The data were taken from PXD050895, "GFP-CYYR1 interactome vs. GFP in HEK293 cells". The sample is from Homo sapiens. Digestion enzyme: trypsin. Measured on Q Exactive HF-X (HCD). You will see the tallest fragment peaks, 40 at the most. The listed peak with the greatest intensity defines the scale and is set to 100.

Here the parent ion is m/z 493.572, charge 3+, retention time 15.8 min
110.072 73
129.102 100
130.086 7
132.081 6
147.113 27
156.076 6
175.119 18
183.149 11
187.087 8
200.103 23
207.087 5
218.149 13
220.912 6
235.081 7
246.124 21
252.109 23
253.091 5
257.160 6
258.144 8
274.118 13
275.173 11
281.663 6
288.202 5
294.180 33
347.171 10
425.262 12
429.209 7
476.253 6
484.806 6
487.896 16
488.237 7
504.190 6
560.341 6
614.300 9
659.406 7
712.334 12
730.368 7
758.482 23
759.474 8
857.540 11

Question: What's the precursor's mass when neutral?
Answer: Subtract 1.00728 from the m/z and multiply the result by 3: 1477.694 Da.

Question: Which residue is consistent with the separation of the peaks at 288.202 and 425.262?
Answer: The gap amounts to 137.060; the matching residue is histidine (H) at residue mass 137.059.

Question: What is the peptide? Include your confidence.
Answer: HNHDLGENHHLR (very high, 99%)

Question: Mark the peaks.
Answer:
imm H	110.072
y1	175.119
b2-NH3	235.081
b2	252.109
y4++	281.663
y2	288.202
y3	425.262
p-NH3+++	487.896
b4	504.190
y10++	614.300

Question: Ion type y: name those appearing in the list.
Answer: y1, y2, y3, y4 and y10.